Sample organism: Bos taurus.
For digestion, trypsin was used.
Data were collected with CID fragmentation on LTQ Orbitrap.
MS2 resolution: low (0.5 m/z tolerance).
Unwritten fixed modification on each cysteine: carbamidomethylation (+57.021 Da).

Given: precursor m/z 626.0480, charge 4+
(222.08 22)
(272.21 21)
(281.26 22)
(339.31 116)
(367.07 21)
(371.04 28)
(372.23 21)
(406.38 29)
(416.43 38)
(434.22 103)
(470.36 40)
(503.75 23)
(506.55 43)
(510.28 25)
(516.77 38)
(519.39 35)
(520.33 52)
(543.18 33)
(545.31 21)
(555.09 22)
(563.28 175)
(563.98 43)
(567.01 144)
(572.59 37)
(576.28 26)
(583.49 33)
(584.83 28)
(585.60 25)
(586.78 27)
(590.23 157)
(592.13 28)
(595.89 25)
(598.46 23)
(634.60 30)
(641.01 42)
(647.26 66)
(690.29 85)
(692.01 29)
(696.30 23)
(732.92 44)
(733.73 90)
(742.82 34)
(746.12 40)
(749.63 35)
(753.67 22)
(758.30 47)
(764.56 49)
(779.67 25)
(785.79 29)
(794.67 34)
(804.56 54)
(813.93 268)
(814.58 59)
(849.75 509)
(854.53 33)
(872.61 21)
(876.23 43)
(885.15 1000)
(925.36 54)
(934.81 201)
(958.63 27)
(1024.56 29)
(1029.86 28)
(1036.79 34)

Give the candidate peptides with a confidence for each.
KGDAPAAEAEANEKDEAAVAEGTEK (almost certain, 99%)

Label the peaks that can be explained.
y4 (434.22); y5-H2O (545.31); y5 (563.28); b17 3+ (567.01); b18 3+ (590.23); b21 3+ (690.29); y8 (804.56); b16 2+ (813.93); b17 2+ (849.75); b18 2+ (885.15); b19 2+ (934.81)

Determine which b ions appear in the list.
b16, b17, b18, b19 and b21.

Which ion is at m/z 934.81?
The ion b19 2+ accounts for m/z 934.81: the first 19 residues (KGDAPAAEAEANEKDEAAV), charge 2+.